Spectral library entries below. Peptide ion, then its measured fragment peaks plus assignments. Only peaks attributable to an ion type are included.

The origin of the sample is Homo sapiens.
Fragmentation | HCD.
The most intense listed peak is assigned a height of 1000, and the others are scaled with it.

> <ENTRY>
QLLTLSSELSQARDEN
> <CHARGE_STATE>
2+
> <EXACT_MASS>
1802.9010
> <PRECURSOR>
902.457
  1235.552=1000 y11
  214.155=622 a2
  242.150=586 b2
  355.234=559 b3
  819.358=502 y7
  1148.520=453 y10
  1449.685=429 y13
  893.454=393 precursor-H2O²⁺
  1348.638=383 y12
  932.443=358 y8
  439.253=348 b4-NH3
  438.272=326 b4-H2O
  197.129=310 int LT-H2O
  1218.529=251 y11-NH3
  1562.768=247 y14
  1061.486=211 y9
  604.270=199 y5
  456.282=173 b4
  215.139=171 int LT
  224.140=163 b2-H2O
  732.323=153 y6
  338.208=148 b3-NH3
  533.233=143 y4
  337.223=127 b3-H2O
  1131.495=111 y10-NH3
  1432.660=111 y13-NH3
  201.124=101 int LS
  551.355=98 b5-H2O
  101.072=96 a1
  187.145=89 int LT-CO
  802.333=87 y7-NH3
  225.124=84 b2-NH3
  1331.614=80 y12-NH3
  639.372=70 b6-NH3
  827.425=66 b15-H2O²⁺
  552.344=65 b5-NH3
END
Estimated probability: 99%

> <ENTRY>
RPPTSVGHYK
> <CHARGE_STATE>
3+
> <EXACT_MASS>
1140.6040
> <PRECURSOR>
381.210
  254.162=1000 b2
  504.259=731 y4
  539.296=531 b5
  195.089=413 int GH
  310.177=365 y2
  690.359=353 y6
  521.285=345 b5-H2O
  434.252=305 b4-H2O
  110.072=272 imm(H)
  358.152=256 int GHY
  603.327=225 y5
  452.263=198 b4
  511.301=182 a5
  195.114=143 int PP
  447.236=137 y3
  294.157=135 int VGH
  237.135=130 b2-NH3
  167.093=110 int GH-CO
  301.131=106 int HY
  129.103=102 y1-H2O
  136.076=101 imm(Y)
  147.113=87 y1
  252.632=87 y4²⁺
  424.269=86 a4
  695.385=85 b7
  302.167=80 y5²⁺
  791.406=75 y7
  261.146=70 b5-H2O²⁺
  224.122=65 y3²⁺
  273.136=58 int HY-CO
  130.087=56 y1-NH3
  375.207=53 precursor-H2O³⁺
  292.166=49 y2-H2O
  457.220=48 int VGHY
  217.630=44 b4-H2O²⁺
  112.088=42 imm(R-NH3)
  429.225=41 y3-H2O
END
Estimated probability: 99%

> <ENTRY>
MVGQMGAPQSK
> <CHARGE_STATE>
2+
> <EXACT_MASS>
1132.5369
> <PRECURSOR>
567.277
  203.123=1000 a2
  903.442=838 y9
  459.260=733 y4
  718.360=504 y7
  587.319=499 y6
  231.118=341 b2
  186.089=112 int GQ
  886.418=99 y9-NH3
  416.199=91 b4
  226.120=89 int PQ
  234.147=85 y2
  530.298=81 y5
  1002.513=79 y10
  285.158=67 y6-H2O²⁺
  129.103=65 y1-H2O
  288.140=60 b3
  313.153=56 int PQS
  829.394=50 y8-NH3
  441.252=49 y4-H2O
  414.709=46 y8-H2O²⁺
  846.416=37 y8
  317.130=34 int GQM
  547.240=28 b5
  442.234=27 y4-NH3
  147.114=26 y1
  388.207=22 a4
  260.108=21 int QM
  130.088=19 y1-NH3
  129.067=18 int GA
  344.196=17 y3-H2O
  885.430=17 y9-H2O
  512.284=17 y5-H2O
  362.205=17 y3
  443.711=16 y9-NH3²⁺
  345.180=15 y3-NH3
  295.141=15 int PQS-H2O
  675.296=14 b7
  216.137=13 y2-H2O
  493.244=13 y10-NH3²⁺
  558.277=13 precursor-H2O²⁺
  399.174=13 b4-NH3
END
Estimated probability: 99%

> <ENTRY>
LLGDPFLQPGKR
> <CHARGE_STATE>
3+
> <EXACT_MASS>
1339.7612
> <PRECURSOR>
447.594
  471.780=1000 y8²⁺
  557.804=866 y10²⁺
  199.181=477 a2
  614.347=350 y11²⁺
  457.288=318 y4
  227.175=161 b2
  698.432=151 y6
  585.349=137 y5
  175.119=79 y1
  245.129=69 int PF
  529.294=67 y9²⁺
  643.349=65 b6
  399.225=42 b4
  845.503=41 y7
  942.554=38 y8
  120.081=24 imm(F)
  217.134=24 int PF-CO
  486.271=24 int PFLQ
  463.264=22 y8-NH3²⁺
  358.212=19 int PFL
  286.140=17 int LGD
END
Estimated probability: 99%

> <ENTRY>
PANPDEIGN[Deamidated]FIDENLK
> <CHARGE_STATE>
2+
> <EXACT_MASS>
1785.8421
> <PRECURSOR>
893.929
  283.140=1000 b3
  1050.504=688 y9
  878.465=601 y7
  1504.716=574 y13
  169.097=568 b2
  212.103=371 int NP
  147.113=300 y1
  1163.594=287 y10
  993.484=247 y8
  129.103=206 y1-H2O
  731.401=205 y6
  737.348=202 b7
  495.220=198 b5
  618.311=196 y5
  624.265=196 b6
  141.102=194 a2
  342.131=113 int PDE
  503.282=112 y4
  1292.652=109 y11
  455.215=100 int PDEI
  374.238=98 y3
  794.372=76 b8
  244.093=75 int EN
  245.077=68 int DE
  130.087=66 y1-NH3
  255.144=65 a3
  607.230=64 b6-NH3
END
Estimated probability: 99%

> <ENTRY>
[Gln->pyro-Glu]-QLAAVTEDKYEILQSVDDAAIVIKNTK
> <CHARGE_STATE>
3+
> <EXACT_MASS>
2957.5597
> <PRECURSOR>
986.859
  129.102=1000 y1-H2O
  1187.665=917 y11
  367.196=888 b4
  296.161=830 b3
  1231.588=570 b11
  136.076=507 imm(Y)
  1286.738=468 y12
  466.266=462 b5
  702.448=453 y6
  815.540=453 y7
  886.570=385 y8
  1344.657=328 b12
  603.382=299 y5
  490.299=297 y4
  438.269=287 a5
  362.202=273 y3
  242.150=268 int AAV
  836.915=255 b15²⁺
  147.112=234 y1
  101.071=222 imm(Q)
  1102.542=219 b10
END
Estimated probability: 99%